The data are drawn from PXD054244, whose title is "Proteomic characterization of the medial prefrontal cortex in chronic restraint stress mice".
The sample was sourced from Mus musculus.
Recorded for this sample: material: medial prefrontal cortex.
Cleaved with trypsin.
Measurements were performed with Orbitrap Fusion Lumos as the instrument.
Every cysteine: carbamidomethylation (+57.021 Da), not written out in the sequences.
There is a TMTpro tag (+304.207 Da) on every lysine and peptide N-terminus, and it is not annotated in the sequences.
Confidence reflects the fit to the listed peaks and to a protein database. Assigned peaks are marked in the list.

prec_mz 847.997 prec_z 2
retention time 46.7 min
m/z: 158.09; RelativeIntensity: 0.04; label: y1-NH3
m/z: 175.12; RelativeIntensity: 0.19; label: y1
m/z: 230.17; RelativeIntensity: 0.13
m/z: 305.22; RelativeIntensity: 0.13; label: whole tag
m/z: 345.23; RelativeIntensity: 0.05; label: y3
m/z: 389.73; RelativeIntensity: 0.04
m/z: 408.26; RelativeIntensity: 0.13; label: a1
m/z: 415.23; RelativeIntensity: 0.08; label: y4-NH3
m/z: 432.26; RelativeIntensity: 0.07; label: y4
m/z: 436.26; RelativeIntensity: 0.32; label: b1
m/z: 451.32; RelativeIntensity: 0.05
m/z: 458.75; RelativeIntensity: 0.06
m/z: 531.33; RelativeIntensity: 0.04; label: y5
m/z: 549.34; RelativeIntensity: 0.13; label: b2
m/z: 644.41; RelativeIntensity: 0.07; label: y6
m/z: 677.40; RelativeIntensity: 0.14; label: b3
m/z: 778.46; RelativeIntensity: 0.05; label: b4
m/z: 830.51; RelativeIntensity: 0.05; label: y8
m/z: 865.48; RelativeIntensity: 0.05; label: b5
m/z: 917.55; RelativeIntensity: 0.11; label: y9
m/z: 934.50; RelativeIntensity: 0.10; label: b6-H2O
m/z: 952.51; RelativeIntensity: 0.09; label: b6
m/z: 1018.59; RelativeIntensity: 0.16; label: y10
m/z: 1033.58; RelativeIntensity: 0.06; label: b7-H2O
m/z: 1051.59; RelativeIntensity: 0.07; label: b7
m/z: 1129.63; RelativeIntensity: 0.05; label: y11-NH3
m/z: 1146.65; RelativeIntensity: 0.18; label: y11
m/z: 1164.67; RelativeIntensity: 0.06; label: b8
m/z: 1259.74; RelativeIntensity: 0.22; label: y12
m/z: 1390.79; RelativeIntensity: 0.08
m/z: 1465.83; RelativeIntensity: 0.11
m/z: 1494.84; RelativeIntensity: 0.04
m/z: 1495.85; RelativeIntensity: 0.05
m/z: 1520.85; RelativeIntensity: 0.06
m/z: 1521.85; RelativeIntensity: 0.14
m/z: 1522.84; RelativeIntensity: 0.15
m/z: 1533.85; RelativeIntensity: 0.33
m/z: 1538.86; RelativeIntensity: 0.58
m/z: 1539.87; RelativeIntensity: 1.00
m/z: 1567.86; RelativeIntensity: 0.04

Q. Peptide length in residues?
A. Peptide length = 13 residues.

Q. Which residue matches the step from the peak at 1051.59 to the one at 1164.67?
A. For a gap of 113.08, the match is leucine or isoleucine (L/I), with residue mass 113.08.

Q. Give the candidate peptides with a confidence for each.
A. MLQTSSVLVSGLR
Estimated confidence: firm, 99%

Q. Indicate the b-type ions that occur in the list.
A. b1, b2, b3, b4, b5, b6, b7 and b8.

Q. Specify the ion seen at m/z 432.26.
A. Identity of m/z 432.26: y4 - the last 4 residues (SGLR), charge 1+.

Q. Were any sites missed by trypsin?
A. No site was missed.